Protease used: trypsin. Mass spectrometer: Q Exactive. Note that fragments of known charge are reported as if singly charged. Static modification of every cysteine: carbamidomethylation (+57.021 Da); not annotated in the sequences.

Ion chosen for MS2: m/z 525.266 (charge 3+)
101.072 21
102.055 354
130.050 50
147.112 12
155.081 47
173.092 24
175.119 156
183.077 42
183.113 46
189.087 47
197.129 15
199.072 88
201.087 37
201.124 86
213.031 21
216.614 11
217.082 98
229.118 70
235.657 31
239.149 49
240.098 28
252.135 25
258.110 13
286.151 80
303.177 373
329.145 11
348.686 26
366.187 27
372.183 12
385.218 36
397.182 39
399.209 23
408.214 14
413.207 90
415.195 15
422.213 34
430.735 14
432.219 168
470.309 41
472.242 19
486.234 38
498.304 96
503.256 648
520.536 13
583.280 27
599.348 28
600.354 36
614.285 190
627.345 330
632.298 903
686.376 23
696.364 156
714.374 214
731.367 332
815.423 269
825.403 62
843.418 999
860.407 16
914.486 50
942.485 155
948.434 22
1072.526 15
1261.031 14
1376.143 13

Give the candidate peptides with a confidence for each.
VRELESEVEAEQR
Assignment confidence: 0.99

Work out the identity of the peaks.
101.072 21 imm. Q
102.055 354 imm. E
130.050 50 ?
147.112 12 ?
155.081 47 ?
173.092 24 int(EA-CO)
175.119 156 y1
183.077 42 int(EA-H2O)
183.113 46 ?
189.087 47 int(ES-CO)
197.129 15 ?
199.072 88 int(ES-H2O)
201.087 37 int(EA)
201.124 86 int(EV-CO)
213.031 21 ?
216.614 11 y3++
217.082 98 int(ES)
229.118 70 int(EV)
235.657 31 ?
239.149 49 b2-NH3
240.098 28 ?
252.135 25 y4++
258.110 13 ?
286.151 80 y2-NH3
303.177 373 y2
329.145 11 int(AEQ)
348.686 26 b6-H2O++
366.187 27 y6++
372.183 12 ?
385.218 36 b3
397.182 39 ?
399.209 23 ?
408.214 14 ?
413.207 90 b7-H2O++
415.195 15 y3-NH3
422.213 34 b7++
430.735 14 ?
432.219 168 y3
470.309 41 a4
472.242 19 ?
486.234 38 y4-NH3
498.304 96 b4
503.256 648 y4
520.536 13 ?
583.280 27 ?
599.348 28 a5
600.354 36 ?
614.285 190 y5-H2O
627.345 330 b5
632.298 903 y5
686.376 23 ?
696.364 156 b6-H2O
714.374 214 b6
731.367 332 y6
815.423 269 a7
825.403 62 b7-H2O
843.418 999 b7
860.407 16 y7
914.486 50 a8
942.485 155 b8
948.434 22 ?
1072.526 15 ?
1261.031 14 ?
1376.143 13 ?

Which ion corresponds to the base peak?
At m/z 843.418 the ion is b7, which denotes the first 7 residues (VRELESE), charge 1+.

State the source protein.
Myosin heavy chain, fast skeletal muscle (zgc:66156, A0AB32TF38), residues 1822 to 1834 (not unique: other genes encoding it, 8).

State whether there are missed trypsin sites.
Total missed: 1 (after R2).

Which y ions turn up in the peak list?
y1, y2, y3, y4, y5, y6 and y7.